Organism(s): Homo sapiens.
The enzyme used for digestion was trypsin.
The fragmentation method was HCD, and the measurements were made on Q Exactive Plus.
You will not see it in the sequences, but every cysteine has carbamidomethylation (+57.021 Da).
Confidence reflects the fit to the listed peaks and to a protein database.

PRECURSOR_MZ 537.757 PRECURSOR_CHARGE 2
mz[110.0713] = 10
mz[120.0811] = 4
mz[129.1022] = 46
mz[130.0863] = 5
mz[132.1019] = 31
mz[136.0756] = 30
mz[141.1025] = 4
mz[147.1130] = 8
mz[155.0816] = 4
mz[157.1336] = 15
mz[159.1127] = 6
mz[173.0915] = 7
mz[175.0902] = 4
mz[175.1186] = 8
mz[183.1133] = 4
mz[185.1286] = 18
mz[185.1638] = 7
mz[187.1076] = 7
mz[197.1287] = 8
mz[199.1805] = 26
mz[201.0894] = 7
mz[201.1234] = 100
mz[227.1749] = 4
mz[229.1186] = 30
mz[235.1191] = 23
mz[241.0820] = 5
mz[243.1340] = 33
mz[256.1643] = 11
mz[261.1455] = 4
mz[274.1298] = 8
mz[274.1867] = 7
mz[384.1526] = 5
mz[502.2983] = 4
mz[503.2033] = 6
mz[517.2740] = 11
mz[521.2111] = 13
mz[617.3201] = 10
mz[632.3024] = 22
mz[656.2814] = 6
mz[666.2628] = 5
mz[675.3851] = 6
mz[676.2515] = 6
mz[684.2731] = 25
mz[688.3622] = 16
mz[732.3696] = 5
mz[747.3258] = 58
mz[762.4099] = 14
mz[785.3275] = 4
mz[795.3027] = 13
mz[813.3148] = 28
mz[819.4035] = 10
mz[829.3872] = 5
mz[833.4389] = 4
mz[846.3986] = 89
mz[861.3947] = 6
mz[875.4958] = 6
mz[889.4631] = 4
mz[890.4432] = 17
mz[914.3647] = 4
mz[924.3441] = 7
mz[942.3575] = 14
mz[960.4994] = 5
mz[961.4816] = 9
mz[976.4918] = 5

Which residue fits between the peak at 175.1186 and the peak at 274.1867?
Here the gap is 99.0681, a match for valine (V) with its residue mass of 99.0684.

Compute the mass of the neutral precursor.
Take the m/z, subtract 1.00728, multiply what remains by 2, and you get 1073.499 Da.

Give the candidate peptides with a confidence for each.
DIVDDNEVR
Posterior probability: 99%
Alternatives: none in contention

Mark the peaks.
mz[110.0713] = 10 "?"
mz[120.0811] = 4 "?"
mz[129.1022] = 46 "?"
mz[130.0863] = 5 "?"
mz[132.1019] = 31 "?"
mz[136.0756] = 30 "?"
mz[141.1025] = 4 "?"
mz[147.1130] = 8 "?"
mz[155.0816] = 4 "?"
mz[157.1336] = 15 "?"
mz[159.1127] = 6 "?"
mz[173.0915] = 7 "?"
mz[175.0902] = 4 "?"
mz[175.1186] = 8 "y1"
mz[183.1133] = 4 "?"
mz[185.1286] = 18 "?"
mz[185.1638] = 7 "?"
mz[187.1076] = 7 "?"
mz[197.1287] = 8 "?"
mz[199.1805] = 26 "?"
mz[201.0894] = 7 "?"
mz[201.1234] = 100 "a2"
mz[227.1749] = 4 "?"
mz[229.1186] = 30 "b2"
mz[235.1191] = 23 "?"
mz[241.0820] = 5 "?"
mz[243.1340] = 33 "?"
mz[256.1643] = 11 "?"
mz[261.1455] = 4 "?"
mz[274.1298] = 8 "?"
mz[274.1867] = 7 "y2"
mz[384.1526] = 5 "?"
mz[502.2983] = 4 "?"
mz[503.2033] = 6 "?"
mz[517.2740] = 11 "y4"
mz[521.2111] = 13 "?"
mz[617.3201] = 10 "?"
mz[632.3024] = 22 "y5"
mz[656.2814] = 6 "?"
mz[666.2628] = 5 "?"
mz[675.3851] = 6 "?"
mz[676.2515] = 6 "?"
mz[684.2731] = 25 "?"
mz[688.3622] = 16 "?"
mz[732.3696] = 5 "?"
mz[747.3258] = 58 "y6"
mz[762.4099] = 14 "?"
mz[785.3275] = 4 "?"
mz[795.3027] = 13 "?"
mz[813.3148] = 28 "?"
mz[819.4035] = 10 "?"
mz[829.3872] = 5 "?"
mz[833.4389] = 4 "?"
mz[846.3986] = 89 "y7"
mz[861.3947] = 6 "?"
mz[875.4958] = 6 "?"
mz[889.4631] = 4 "?"
mz[890.4432] = 17 "?"
mz[914.3647] = 4 "?"
mz[924.3441] = 7 "?"
mz[942.3575] = 14 "?"
mz[960.4994] = 5 "?"
mz[961.4816] = 9 "?"
mz[976.4918] = 5 "?"

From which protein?
AT-rich interactive domain-containing protein 2 (ARID2, Q68CP9), residues 239 to 247.

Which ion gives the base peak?
m/z 201.1234 corresponds to a2, i.e. the first 2 residues (DI), charge 1+, minus CO.

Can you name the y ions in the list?
y1, y2, y4, y5, y6 and y7.

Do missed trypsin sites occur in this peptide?
Zero missed sites.